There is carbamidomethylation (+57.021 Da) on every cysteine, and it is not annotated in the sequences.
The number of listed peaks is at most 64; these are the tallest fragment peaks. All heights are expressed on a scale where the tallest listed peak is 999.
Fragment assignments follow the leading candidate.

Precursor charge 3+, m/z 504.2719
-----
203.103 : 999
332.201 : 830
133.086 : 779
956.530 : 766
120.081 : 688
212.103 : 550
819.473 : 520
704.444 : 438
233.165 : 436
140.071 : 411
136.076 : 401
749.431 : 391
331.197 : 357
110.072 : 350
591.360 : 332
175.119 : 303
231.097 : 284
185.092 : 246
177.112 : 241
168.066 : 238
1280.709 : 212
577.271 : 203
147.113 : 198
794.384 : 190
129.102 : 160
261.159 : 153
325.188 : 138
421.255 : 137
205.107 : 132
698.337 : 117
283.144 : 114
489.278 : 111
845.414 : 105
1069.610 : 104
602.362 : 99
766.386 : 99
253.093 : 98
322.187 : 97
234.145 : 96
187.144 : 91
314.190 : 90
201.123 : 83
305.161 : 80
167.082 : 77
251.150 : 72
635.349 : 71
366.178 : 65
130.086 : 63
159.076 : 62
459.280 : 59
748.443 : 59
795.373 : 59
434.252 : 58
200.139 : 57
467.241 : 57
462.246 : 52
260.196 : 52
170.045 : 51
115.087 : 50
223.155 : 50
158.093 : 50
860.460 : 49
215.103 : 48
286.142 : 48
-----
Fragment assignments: 175.119 = y1 +R | 322.187 = y2 +F | 421.255 = y3 +V | 591.360 = y5 +GL | 704.444 = y6 +L | 819.473 = y7 +D | 956.530 = y8 +H | 1069.610 = y9 +L | 1280.709 = y11 +PN | 231.097 = b2 +TE | 158.093 = y1-NH3 | 305.161 = y2-NH3 | 203.103 = a2 | 286.142 = internal DLG | 325.188 = internal PNL | 366.178 = internal LHD | 462.246 = internal PNLH | 577.271 = internal PNLHD | 110.072 = H immonium | 120.081 = F immonium
Match: TEPNLHDLGLVFR
Match confidence: very high
Modifications: none
Monoisotopic mass: 1509.7940 Da
Precursor mass error: -0.1 ppm
Matched intensity: 43%
Measured neutral mass: 1509.794 Da
Order not fixed by the main ion series: T1-E2, P3-N4, G9-L10

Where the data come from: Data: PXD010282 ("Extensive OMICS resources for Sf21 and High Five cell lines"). Organisms in this study: Spodoptera frugiperda and Trichoplusia ni. Recorded for this sample: strain: Sf21; material: cells; extract: tryptic peptides, high pH reversed-phase prefractionated; method: MaxQuant Andromeda peak list, HCD FTMS. enzyme=trypsin. Note that fragments of known charge are reported as if singly charged.